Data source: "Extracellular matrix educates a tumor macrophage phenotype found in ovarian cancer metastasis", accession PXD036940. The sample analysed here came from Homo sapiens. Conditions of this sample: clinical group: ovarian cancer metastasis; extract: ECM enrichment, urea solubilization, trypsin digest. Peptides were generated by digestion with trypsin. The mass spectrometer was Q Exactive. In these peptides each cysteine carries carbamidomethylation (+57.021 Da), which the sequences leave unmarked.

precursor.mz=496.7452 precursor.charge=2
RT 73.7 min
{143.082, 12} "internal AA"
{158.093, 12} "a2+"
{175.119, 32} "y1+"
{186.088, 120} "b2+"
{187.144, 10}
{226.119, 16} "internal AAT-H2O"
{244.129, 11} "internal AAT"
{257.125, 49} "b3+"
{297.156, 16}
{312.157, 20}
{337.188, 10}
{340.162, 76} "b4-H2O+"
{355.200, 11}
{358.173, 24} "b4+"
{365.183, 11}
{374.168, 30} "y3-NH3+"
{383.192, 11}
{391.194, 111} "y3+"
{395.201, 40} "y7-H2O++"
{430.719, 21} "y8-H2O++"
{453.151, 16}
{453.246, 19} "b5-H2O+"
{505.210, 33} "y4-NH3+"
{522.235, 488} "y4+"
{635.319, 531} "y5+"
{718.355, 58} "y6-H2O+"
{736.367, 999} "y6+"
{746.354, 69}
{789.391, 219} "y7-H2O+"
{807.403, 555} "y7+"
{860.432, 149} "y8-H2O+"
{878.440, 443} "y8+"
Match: [Carbamyl]-AAATLMSER, probability 85%; other, probability 15%
Modified residues: carbamylation on the N-terminus | Mass error: +0.2 ppm | Intensity explained: 96% | Bond coverage: 7 of 8 | Order not fixed by the main ion series: S7-E8